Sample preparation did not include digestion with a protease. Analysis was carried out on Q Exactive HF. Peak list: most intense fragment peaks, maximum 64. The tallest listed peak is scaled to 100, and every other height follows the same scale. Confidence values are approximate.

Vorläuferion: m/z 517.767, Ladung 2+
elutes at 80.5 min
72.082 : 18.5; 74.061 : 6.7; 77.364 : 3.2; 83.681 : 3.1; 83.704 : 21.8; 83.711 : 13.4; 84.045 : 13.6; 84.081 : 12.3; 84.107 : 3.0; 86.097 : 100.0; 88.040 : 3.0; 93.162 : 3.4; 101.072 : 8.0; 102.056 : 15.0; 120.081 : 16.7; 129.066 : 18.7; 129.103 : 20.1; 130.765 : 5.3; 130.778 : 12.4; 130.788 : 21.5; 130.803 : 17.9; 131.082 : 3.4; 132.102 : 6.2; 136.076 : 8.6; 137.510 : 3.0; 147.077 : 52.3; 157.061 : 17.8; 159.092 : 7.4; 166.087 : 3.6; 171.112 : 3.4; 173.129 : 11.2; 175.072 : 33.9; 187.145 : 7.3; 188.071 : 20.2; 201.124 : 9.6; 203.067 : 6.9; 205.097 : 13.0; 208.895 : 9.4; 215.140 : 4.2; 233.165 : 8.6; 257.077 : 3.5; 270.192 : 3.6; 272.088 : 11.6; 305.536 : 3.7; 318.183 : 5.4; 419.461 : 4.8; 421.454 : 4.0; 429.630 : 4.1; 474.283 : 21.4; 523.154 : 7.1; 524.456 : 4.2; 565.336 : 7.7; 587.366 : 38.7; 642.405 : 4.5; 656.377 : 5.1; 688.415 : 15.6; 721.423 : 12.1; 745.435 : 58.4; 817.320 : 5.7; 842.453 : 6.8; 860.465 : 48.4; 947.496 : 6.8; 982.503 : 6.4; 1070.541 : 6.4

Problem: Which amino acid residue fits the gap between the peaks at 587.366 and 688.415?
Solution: Subtraction gives 101.049, which matches the residue mass of threonine (T) (101.048).

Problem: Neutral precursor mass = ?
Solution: 1033.519 Da. Working: subtract the proton mass 1.00728 from the m/z, then multiply by 2.

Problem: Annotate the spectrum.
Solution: 205.097 -> y_1 +W, 318.183 -> y_2 +L, 474.283 -> y_3 +R, 587.366 -> y_4 +I, 688.415 -> y_5 +T, 745.435 -> y_6 +G, 860.465 -> y_7 +D, 947.496 -> y_8 +S, 175.072 -> b_2 +SS, 842.453 -> y_7-18, 157.061 -> b_2-18, 272.088 -> b_3-18, 147.077 -> a_2, 187.145 -> TI-28 internal, 203.067 -> SD internal, 215.140 -> TI internal, 270.192 -> IR internal, 74.061 -> T immonium, 86.097 -> L/I immonium, 88.040 -> D immonium, 159.092 -> W immonium

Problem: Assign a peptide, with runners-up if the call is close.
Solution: SSDGTIRLW
Chance of being right: 0.99
Could also be: n/a

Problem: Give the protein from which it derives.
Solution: WD repeat-containing protein 48 (WDR48, Q8TAF3), residues 229 to 237.

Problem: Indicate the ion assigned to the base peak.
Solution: m/z 86.097 is L/I immonium: the immonium ion of leucine or isoleucine.

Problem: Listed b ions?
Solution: b2.

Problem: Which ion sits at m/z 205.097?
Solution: The identity of the m/z 205.097 peak is y_1: the last residue (W), charge 1+.